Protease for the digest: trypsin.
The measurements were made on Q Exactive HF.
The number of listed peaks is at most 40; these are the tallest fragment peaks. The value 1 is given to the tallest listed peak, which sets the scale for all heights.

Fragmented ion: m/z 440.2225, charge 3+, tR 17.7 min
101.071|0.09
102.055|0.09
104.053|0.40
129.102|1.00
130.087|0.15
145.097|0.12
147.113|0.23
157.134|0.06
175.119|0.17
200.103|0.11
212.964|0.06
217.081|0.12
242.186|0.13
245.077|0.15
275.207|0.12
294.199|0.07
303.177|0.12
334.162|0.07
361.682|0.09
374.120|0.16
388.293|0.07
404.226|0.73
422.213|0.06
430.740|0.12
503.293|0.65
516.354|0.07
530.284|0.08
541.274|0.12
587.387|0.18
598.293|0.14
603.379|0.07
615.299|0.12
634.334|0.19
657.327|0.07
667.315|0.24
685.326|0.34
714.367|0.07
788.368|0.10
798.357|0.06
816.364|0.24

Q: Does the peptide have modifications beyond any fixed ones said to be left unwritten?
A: The answer is no.

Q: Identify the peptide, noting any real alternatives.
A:
1. TRAPDGSMVTQR: confident, 99%

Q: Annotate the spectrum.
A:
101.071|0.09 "immonium Q"
102.055|0.09 "?"
104.053|0.40 "immonium M"
129.102|1.00 "?"
130.087|0.15 "?"
145.097|0.12 "?"
147.113|0.23 "?"
157.134|0.06 "?"
175.119|0.17 "y1"
200.103|0.11 "?"
212.964|0.06 "?"
217.081|0.12 "?"
242.186|0.13 "?"
245.077|0.15 "?"
275.207|0.12 "?"
294.199|0.07 "?"
303.177|0.12 "y2"
334.162|0.07 "b7-H2O(2+)"
361.682|0.09 "?"
374.120|0.16 "?"
388.293|0.07 "?"
404.226|0.73 "y3"
422.213|0.06 "?"
430.740|0.12 "?"
503.293|0.65 "y4"
516.354|0.07 "?"
530.284|0.08 "?"
541.274|0.12 "b5"
587.387|0.18 "?"
598.293|0.14 "b6"
603.379|0.07 "?"
615.299|0.12 "?"
634.334|0.19 "y5"
657.327|0.07 "a7"
667.315|0.24 "b7-H2O"
685.326|0.34 "b7"
714.367|0.07 "?"
788.368|0.10 "a8"
798.357|0.06 "b8-H2O"
816.364|0.24 "b8"

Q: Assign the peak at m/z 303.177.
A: The signal at m/z 303.177 corresponds to y2, namely the last 2 residues (QR), charge 1+.

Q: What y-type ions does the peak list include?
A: y1, y2, y3, y4 and y5.

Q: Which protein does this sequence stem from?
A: Pyridoxal kinase (PDXK, Q0II59), residues 207 to 218.

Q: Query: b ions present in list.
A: b5, b6, b7 and b8.